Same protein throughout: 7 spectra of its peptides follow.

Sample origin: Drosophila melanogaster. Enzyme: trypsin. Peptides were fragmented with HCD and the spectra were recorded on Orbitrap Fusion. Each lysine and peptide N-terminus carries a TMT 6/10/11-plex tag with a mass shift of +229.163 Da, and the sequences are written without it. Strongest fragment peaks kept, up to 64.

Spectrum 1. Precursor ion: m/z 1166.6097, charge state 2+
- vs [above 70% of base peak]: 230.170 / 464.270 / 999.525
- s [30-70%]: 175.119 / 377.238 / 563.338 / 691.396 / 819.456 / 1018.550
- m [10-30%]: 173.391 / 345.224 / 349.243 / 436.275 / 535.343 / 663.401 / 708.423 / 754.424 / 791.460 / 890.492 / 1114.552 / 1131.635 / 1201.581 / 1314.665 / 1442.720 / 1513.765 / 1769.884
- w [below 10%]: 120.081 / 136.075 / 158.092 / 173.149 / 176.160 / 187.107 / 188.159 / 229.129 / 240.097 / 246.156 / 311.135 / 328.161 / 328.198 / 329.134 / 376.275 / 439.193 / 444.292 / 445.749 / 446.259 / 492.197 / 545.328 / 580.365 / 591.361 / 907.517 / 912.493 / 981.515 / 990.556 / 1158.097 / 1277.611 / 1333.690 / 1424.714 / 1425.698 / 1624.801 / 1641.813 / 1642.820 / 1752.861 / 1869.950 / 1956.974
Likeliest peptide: FSVQQAQISDSGTYFVVAR (prob. 99%)
Ions assigned: 175.119: y1 | 246.156: y2 | 345.224: y3 | 444.292: y4 | 591.361: y5 | 754.424: y6 | 912.493: y8 | 999.525: y9 | 1114.552: y10 | 1201.581: y11 | 1314.665: y12 | 1442.720: y13 | 1513.765: y14 | 1641.813: y15 | 1769.884: y16 | 377.238: b1 | 464.270: b2 | 563.338: b3 | 691.396: b4 | 819.456: b5 | 890.492: b6 | 1018.550: b7 | 1131.635: b8 | 1333.690: b10 | 158.092: y1-NH3 | 229.129: y2-NH3 | 328.198: y3-NH3 | 981.515: y9-H2O | 1424.714: y13-H2O | 1425.698: y13-NH3 | 1624.801: y15-NH3 | 1752.861: y16-NH3 | 446.259: b2-H2O | 545.328: b3-H2O | 349.243: a1 | 436.275: a2 | 535.343: a3 | 663.401: a4 | 791.460: a5 | 990.556: a7 | 1158.097: prec-NH3(2+) | 187.107: internal SV | 328.161: internal QQA | 120.081: immonium F | 136.075: immonium Y | 230.170: intact tag | 1642.820: y15 13C

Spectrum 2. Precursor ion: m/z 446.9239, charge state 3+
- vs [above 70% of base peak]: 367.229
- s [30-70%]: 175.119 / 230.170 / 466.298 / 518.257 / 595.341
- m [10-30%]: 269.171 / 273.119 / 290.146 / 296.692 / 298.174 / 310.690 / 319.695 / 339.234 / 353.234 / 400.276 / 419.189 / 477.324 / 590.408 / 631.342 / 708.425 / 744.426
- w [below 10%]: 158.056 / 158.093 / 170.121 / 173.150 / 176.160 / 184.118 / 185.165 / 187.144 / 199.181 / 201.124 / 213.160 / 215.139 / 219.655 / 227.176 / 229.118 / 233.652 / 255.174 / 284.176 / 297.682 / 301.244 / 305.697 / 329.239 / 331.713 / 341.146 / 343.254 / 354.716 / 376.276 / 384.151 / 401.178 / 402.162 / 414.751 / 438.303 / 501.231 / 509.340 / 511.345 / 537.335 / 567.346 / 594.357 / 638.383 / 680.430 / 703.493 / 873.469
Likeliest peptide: HVELIVEDR (prob. 99%)
Ions assigned: 175.119: y1 | 290.146: y2 | 419.189: y3 | 518.257: y4 | 631.342: y5 | 744.426: y6 | 873.469: y7 | 367.229: b1 | 184.118: b1(2+) | 466.298: b2 | 233.652: b2(2+) | 595.341: b3 | 298.174: b3(2+) | 708.425: b4 | 354.716: b4(2+) | 158.093: y1-NH3 | 273.119: y2-NH3 | 401.178: y3-H2O | 402.162: y3-NH3 | 501.231: y4-NH3 | 339.234: a1 | 438.303: a2 | 567.346: a3 | 680.430: a4 | 185.165: internal IV-CO | 199.181: internal LI-CO | 201.124: internal VE-CO | 213.160: internal IV | 227.176: internal LI | 229.118: internal VE | 230.170: intact tag
Likely also present: VAHTLITK (3+, m/z 447.62): 376.276: y1 | 400.276: b2 | 477.324: y2 | 537.335: b3 | 590.408: y3 | 638.383: b4 | 703.493: y4

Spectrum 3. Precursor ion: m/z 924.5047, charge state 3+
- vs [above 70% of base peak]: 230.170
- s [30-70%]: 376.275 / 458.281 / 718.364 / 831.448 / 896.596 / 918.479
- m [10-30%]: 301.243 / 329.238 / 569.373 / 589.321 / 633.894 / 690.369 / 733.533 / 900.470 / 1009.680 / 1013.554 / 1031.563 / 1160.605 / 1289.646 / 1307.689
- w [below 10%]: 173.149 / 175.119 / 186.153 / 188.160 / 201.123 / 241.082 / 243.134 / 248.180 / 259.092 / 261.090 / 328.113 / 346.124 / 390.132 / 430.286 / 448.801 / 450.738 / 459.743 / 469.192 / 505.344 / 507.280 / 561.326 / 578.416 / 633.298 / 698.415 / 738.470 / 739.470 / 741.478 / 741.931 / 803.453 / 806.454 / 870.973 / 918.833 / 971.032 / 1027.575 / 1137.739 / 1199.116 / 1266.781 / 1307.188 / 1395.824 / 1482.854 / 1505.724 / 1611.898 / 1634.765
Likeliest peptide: VEMELSLEESEEQIYKK (prob. 99%)
Ions assigned: 376.275: y1 | 733.533: y2 | 896.596: y3 | 448.801: y3(2+) | 1009.680: y4 | 505.344: y4(2+) | 1137.739: y5 | 569.373: y5(2+) | 1266.781: y6 | 633.894: y6(2+) | 1395.824: y7 | 698.415: y7(2+) | 1482.854: y8 | 741.931: y8(2+) | 1611.898: y9 | 806.454: y9(2+) | 870.973: y10(2+) | 971.032: y12(2+) | 1027.575: y13(2+) | 329.238: b1 | 458.281: b2 | 589.321: b3 | 718.364: b4 | 831.448: b5 | 918.479: b6 | 1031.563: b7 | 1160.605: b8 | 1289.646: b9 | 1505.724: b11 | 1634.765: b12 | 900.470: b6-H2O | 1013.554: b7-H2O | 301.243: a1 | 430.286: a2 | 561.326: a3 | 690.369: a4 | 803.453: a5 | 918.833: prec-NH3(3+) | 201.123: internal LS | 241.082: internal EE-H2O | 243.134: internal EL | 259.092: internal EE | 261.090: internal EM | 328.113: internal EES-H2O | 346.124: internal EES | 390.132: internal EME | 230.170: intact tag

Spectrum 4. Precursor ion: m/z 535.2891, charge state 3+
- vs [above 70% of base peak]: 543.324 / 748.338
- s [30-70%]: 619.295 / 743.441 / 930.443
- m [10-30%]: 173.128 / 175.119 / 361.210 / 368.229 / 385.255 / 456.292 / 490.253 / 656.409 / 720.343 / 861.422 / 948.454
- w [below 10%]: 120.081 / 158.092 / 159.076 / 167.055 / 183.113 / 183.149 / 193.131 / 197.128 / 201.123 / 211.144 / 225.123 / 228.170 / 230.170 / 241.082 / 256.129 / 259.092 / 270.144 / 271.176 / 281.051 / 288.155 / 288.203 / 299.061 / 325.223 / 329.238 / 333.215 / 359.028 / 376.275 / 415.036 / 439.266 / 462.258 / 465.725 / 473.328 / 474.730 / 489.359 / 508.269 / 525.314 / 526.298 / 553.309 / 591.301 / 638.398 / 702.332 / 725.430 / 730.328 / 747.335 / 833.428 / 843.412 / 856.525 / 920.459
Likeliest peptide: MEEELSLSAPIR (prob. 99%)
Ions assigned: 175.119: y1 | 288.203: y2 | 385.255: y3 | 193.131: y3(2+) | 456.292: y4 | 543.324: y5 | 656.409: y6 | 743.441: y7 | 856.525: y8 | 361.210: b1 | 490.253: b2 | 619.295: b3 | 748.338: b4 | 861.422: b5 | 948.454: b6 | 158.092: y1-NH3 | 271.176: y2-NH3 | 368.229: y3-NH3 | 439.266: y4-NH3 | 525.314: y5-H2O | 526.298: y5-NH3 | 638.398: y6-H2O | 725.430: y7-H2O | 730.328: b4-H2O | 843.412: b5-H2O | 930.443: b6-H2O | 333.215: a1 | 462.258: a2 | 591.301: a3 | 720.343: a4 | 833.428: a5 | 920.459: a6 | 159.076: internal SA | 173.128: internal LS-CO | 183.113: internal LS-H2O | 183.149: internal PI-CO | 201.123: internal LS | 211.144: internal PI | 241.082: internal EE-H2O | 256.129: internal SAP | 259.092: internal EE | 270.144: internal SLS-H2O | 288.155: internal SLS | 230.170: intact tag

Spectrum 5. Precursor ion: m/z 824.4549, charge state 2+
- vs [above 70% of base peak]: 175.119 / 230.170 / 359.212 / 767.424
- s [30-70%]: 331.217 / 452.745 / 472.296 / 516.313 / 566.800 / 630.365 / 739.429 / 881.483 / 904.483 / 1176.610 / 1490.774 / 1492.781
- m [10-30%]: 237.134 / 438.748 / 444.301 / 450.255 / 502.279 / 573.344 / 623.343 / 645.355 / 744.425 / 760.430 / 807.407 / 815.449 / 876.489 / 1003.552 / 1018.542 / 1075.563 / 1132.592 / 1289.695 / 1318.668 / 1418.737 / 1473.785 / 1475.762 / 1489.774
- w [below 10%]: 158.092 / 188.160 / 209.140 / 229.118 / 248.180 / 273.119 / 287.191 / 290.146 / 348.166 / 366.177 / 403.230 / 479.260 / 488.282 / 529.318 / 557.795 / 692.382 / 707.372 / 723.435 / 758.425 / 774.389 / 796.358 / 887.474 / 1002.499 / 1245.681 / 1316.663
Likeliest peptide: EITGHHVELLDR (prob. 99%)
Ions assigned: 175.119: y1 | 290.146: y2 | 403.230: y3 | 516.313: y4 | 645.355: y5 | 744.425: y6 | 881.483: y7 | 1018.542: y8 | 1075.563: y9 | 1176.610: y10 | 1289.695: y11 | 359.212: b1 | 472.296: b2 | 573.344: b3 | 630.365: b4 | 767.424: b5 | 904.483: b6 | 452.745: b6(2+) | 1003.552: b7 | 502.279: b7(2+) | 1132.592: b8 | 566.800: b8(2+) | 1245.681: b9 | 623.343: b9(2+) | 1473.785: b11 | 158.092: y1-NH3 | 273.119: y2-NH3 | 557.795: b8-H2O(2+) | 331.217: a1 | 444.301: a2 | 739.429: a5 | 876.489: a6 | 815.449: prec-H2O(2+) | 209.140: internal HV-CO | 229.118: internal VE | 237.134: internal HV | 348.166: internal HVE-H2O | 366.177: internal HVE | 479.260: internal HVEL | 230.170: intact tag

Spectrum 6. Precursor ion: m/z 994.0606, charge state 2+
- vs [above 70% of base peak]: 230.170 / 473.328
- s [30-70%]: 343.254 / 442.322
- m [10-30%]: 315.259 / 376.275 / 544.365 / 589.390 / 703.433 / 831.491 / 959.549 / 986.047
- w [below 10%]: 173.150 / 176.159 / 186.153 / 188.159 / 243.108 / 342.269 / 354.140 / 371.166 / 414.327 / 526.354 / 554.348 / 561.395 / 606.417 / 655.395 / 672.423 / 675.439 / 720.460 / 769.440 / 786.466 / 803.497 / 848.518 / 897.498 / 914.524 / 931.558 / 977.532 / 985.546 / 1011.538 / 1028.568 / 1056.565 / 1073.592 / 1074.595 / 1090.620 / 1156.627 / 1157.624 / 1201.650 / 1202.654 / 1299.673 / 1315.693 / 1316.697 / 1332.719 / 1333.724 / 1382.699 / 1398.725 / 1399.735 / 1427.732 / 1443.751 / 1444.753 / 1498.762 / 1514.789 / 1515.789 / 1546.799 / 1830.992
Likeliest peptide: LVFNQQNQNQAPK (prob. 99%)
Ions assigned: 376.275: y1 | 473.328: y2 | 544.365: y3 | 672.423: y4 | 786.466: y5 | 914.524: y6 | 1028.568: y7 | 1156.627: y8 | 1398.725: y10 | 343.254: b1 | 442.322: b2 | 589.390: b3 | 703.433: b4 | 831.491: b5 | 959.549: b6 | 1073.592: b7 | 1201.650: b8 | 1315.693: b9 | 1443.751: b10 | 1514.789: b11 | 526.354: y3-H2O | 655.395: y4-NH3 | 769.440: y5-NH3 | 897.498: y6-NH3 | 1011.538: y7-NH3 | 1056.565: b7-NH3 | 315.259: a1 | 414.327: a2 | 561.395: a3 | 675.439: a4 | 803.497: a5 | 931.558: a6 | 985.546: prec-NH3(2+) | 243.108: internal NQ | 371.166: internal NQQ | 230.170: intact tag | 1074.595: b7 13C | 1157.624: y8 13C | 1202.654: b8 13C | 1316.697: b9 13C | 1399.735: y10 13C | 1444.753: b10 13C | 1515.789: b11 13C

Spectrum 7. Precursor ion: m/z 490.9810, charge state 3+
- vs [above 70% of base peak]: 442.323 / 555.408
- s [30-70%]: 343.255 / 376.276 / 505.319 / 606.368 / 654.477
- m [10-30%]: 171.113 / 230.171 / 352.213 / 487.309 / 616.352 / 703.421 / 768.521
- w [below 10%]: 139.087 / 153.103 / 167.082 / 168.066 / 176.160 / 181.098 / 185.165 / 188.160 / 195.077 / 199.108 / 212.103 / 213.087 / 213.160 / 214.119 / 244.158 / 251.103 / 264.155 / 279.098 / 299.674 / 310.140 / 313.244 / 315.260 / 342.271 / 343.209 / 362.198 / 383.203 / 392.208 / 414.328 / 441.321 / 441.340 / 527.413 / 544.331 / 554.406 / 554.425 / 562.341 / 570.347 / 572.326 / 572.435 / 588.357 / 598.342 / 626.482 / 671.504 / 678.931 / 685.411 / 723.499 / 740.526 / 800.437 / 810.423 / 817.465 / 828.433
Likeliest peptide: LVIVNPTEK (prob. 99%)
Ions assigned: 376.276: y1 | 505.319: y2 | 606.368: y3 | 703.421: y4 | 352.213: y4(2+) | 817.465: y5 | 343.255: b1 | 442.323: b2 | 555.408: b3 | 654.477: b4 | 768.521: b5 | 487.309: y2-H2O | 244.158: y2-H2O(2+) | 588.357: y3-H2O | 685.411: y4-H2O | 343.209: y4-H2O(2+) | 800.437: y5-NH3 | 315.260: a1 | 414.328: a2 | 527.413: a3 | 626.482: a4 | 740.526: a5 | 171.113: internal PT-CO | 181.098: internal PT-H2O | 185.165: internal VI-CO | 199.108: internal PT | 212.103: internal NP | 213.160: internal VI | 214.119: internal VN | 230.171: intact tag

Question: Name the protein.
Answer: Stretchin-Mlck, isoform U (Strn-Mlck, A0A0B4KG35).